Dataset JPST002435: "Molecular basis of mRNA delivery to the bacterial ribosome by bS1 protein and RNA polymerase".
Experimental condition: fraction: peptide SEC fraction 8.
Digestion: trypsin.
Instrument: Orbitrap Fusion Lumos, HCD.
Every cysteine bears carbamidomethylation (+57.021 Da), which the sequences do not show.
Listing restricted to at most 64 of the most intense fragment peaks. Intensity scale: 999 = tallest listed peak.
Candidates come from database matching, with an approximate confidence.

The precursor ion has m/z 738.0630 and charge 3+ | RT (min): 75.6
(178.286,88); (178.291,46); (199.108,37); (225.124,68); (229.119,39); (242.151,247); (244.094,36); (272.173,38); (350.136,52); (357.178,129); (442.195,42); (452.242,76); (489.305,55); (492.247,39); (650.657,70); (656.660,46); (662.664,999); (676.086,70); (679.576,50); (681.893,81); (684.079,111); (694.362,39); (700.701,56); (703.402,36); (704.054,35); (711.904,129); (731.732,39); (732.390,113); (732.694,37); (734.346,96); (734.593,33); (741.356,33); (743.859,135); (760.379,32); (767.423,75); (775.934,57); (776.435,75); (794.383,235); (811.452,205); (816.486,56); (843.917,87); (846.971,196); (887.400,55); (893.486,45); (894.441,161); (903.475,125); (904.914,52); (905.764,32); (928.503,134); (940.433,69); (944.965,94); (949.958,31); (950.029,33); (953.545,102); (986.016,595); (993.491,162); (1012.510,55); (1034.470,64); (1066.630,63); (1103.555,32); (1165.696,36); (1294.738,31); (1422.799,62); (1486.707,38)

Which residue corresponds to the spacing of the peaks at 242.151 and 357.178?
The gap is 115.027, which matches aspartate (D), residue mass 115.027.

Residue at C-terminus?
Residue: lysine (K).

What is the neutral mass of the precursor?
2211.167 Da, where the mass equals 3 times (m/z − 1.00728).

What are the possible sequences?
#1 LQDYAAQGAEVLHLVDLTGAK (0.99)

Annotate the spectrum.
225.124: b2-NH3
242.151: b2
350.136: internal DYA
357.178: b3
489.305: y5
703.402: y7
711.904: y14(2+)
732.390: p-NH3(3+)
767.423: y15-NH3(2+)
775.934: y15(2+)
776.435: y15(2+) M+1
811.452: y16(2+)
816.486: y8
846.971: y17(2+)
928.503: y18(2+)
953.545: y9
986.016: y19(2+)
1066.630: y10
1165.696: y11
1294.738: y12
1422.799: y14

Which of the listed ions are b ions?
b2 and b3.

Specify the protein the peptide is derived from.
1-(5-phosphoribosyl)-5-[(5-phosphoribosylamino)methylideneamino] imidazole-4-carboxamide isomerase (hisA, Q9S5G4), residues 35 to 55.